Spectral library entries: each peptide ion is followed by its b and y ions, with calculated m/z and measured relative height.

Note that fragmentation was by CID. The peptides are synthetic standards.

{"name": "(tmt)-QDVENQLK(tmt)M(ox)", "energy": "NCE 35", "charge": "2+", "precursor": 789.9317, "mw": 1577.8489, "mass": [473.256,572.324,701.367,707.409,943.468,1056.552,1106.608], "rel": [33.3,8.3,16.7,100.0,8.3,8.3,16.7], "label": ["b_2","b_3","b_4","b_8++","b_6","b_7","y_7"]}

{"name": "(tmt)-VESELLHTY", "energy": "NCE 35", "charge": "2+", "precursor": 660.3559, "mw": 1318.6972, "mass": [283.129,329.239,420.188,458.281,519.295,533.272,569.819,646.356,674.356,787.440,862.430,900.524,1037.583], "rel": [3.0,1.0,11.0,3.0,72.0,3.0,100.0,3.0,11.0,28.0,2.0,86.0,6.0], "label": ["y_2","b_1","y_3","b_2","b_7++","y_4","b_8++","y_5","b_4","b_5","y_7","b_6","b_7"]}

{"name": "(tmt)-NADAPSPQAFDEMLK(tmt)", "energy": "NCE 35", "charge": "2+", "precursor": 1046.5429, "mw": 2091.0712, "mass": [376.276,530.277,601.314,749.443,781.908,785.399,874.940,1010.510,1011.538,1307.687,1343.643,1472.686,1491.771,1562.809], "rel": [25.0,100.0,37.5,62.5,37.5,37.5,37.5,25.0,12.5,37.5,37.5,12.5,75.0,87.5], "label": ["y_1","b_3","b_4","y_4","y_12++","b_6","y_14++","b_8","y_6","y_9","b_11","b_12","y_11","y_12"]}

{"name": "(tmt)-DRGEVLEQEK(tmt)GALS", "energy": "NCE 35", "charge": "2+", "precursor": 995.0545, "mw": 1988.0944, "mass": [345.197,501.298,558.320,643.333,687.362,704.450,744.909,786.431,821.962,822.960,833.493,850.473,885.991,899.515,942.533,961.552,1028.557,1090.594,1156.616,1203.678,1285.659,1302.747,1431.789,1488.811,1644.912], "rel": [8.0,6.0,2.0,1.0,11.0,23.0,3.0,5.0,25.0,97.0,6.0,20.0,94.0,12.0,100.0,21.0,27.0,8.0,7.0,8.0,23.0,14.0,2.0,11.0,5.0], "label": ["b_1","b_2","b_3","b_9++","b_4","y_5","y_12++","b_5","b_10++","y_13++","y_6","b_11++","b_12++","b_6","b_13++","y_7","b_7","y_8","b_8","y_9","b_9","y_10","y_11","y_12","y_13"]}